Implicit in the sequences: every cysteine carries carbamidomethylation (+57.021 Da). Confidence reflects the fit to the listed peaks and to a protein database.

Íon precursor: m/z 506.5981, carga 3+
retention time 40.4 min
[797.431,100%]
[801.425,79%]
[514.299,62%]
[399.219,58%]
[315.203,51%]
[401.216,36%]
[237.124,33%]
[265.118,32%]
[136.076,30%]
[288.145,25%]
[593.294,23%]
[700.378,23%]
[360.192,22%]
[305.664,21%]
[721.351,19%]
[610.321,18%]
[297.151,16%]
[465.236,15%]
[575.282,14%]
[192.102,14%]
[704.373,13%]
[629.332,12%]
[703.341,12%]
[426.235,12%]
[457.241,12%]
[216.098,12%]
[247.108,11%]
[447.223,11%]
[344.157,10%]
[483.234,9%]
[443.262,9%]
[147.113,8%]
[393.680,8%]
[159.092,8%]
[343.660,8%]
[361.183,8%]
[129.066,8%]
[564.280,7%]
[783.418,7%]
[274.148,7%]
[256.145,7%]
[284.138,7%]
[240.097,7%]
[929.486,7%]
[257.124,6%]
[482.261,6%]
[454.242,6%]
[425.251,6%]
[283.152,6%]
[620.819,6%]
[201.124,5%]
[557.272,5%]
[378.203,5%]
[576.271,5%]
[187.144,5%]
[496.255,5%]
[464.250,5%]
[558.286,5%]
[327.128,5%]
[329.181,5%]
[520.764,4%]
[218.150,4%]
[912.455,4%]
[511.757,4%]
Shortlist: {"YTLSQQPWAQPAK": "very high"}
Molecular formula: C70H104N18O20 | Monoisotopic mass: 1516.7674 Da | Matched intensity: 64% | Measured neutral mass: 1516.772 Da | Order taken from the database: Y1-T2
Labelled peaks:
[797.431,100%] = y7
[801.425,79%] = ?
[514.299,62%] = y5
[399.219,58%] = y7++
[315.203,51%] = y3
[401.216,36%] = ?
[237.124,33%] = a2
[265.118,32%] = b2
[136.076,30%] = imm. Y
[288.145,25%] = ?
[593.294,23%] = b5
[700.378,23%] = y6
[360.192,22%] = b3-H2O
[305.664,21%] = ?
[721.351,19%] = b6
[610.321,18%] = ?
[297.151,16%] = ?
[465.236,15%] = b4
[575.282,14%] = b5-H2O
[192.102,14%] = ?
[704.373,13%] = ?
[629.332,12%] = ?
[703.341,12%] = b6-H2O
[426.235,12%] = y4-NH3
[457.241,12%] = int(LSQQ)
[216.098,12%] = int(SQ)
[247.108,11%] = b2-H2O
[447.223,11%] = b4-H2O
[344.157,10%] = int(SQQ)
[483.234,9%] = int(QPWA)
[443.262,9%] = y4
[147.113,8%] = y1
[393.680,8%] = ?
[159.092,8%] = imm. W
[343.660,8%] = ?
[361.183,8%] = ?
[129.066,8%] = ?
[564.280,7%] = ?
[783.418,7%] = ?
[274.148,7%] = ?
[256.145,7%] = int(PW-CO)
[284.138,7%] = int(PW)
[240.097,7%] = ?
[929.486,7%] = ?
[257.124,6%] = int(QQ)
[482.261,6%] = ?
[454.242,6%] = ?
[425.251,6%] = y4-H2O
[283.152,6%] = ?
[620.819,6%] = ?
[201.124,5%] = y2-NH3
[557.272,5%] = ?
[378.203,5%] = b3
[576.271,5%] = b5-NH3
[187.144,5%] = ?
[496.255,5%] = ?
[464.250,5%] = ?
[558.286,5%] = ?
[327.128,5%] = ?
[329.181,5%] = int(LSQ)
[520.764,4%] = ?
[218.150,4%] = y2
[912.455,4%] = ?
[511.757,4%] = ?

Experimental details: Taxonomy: Homo sapiens. Cleavage enzyme: trypsin. Fragmentation mode: HCD.